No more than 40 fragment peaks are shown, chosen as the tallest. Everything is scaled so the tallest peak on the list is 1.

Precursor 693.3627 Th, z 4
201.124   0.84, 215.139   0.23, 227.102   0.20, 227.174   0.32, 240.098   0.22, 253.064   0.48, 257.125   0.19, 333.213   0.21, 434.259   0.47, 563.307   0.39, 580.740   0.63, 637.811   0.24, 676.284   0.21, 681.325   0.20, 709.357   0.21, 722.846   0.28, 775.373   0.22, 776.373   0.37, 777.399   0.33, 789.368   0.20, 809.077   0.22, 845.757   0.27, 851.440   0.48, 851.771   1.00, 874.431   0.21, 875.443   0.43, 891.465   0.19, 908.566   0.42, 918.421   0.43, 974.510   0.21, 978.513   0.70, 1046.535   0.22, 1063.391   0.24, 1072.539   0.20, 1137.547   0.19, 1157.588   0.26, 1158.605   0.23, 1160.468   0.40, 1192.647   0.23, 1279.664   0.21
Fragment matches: 201.124 -> b2; 333.213 -> y3; 434.259 -> y4; 563.307 -> y5; 875.443 -> b24^3+; 891.465 -> y8; 978.513 -> y9; 1072.539 -> y19^2+; 1157.588 -> y21^2+; 1192.647 -> y11; 1279.664 -> y12
First choice: TVQQGLEALREEHSTISNTLETSVK
Est. probability: 0.90
Next best: none found
Modifications: none
Calculated mass: 2769.4145 Da
Error: +2.6 ppm
Matched intensity: 31%
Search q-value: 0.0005
Measured neutral mass: 2769.422 Da
Residues whose order the peaks leave open: T1-V2, G5-L6, E7-H13, T15-I16, N18-L20, S23-V24

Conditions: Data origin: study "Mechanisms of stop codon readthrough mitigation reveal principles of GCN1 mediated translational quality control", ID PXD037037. The study covers Caenorhabditis elegans and Homo sapiens. Enzymatic digestion was performed using trypsin. The measurements used Q Exactive HF as the mass spectrometer and HCD for fragmentation.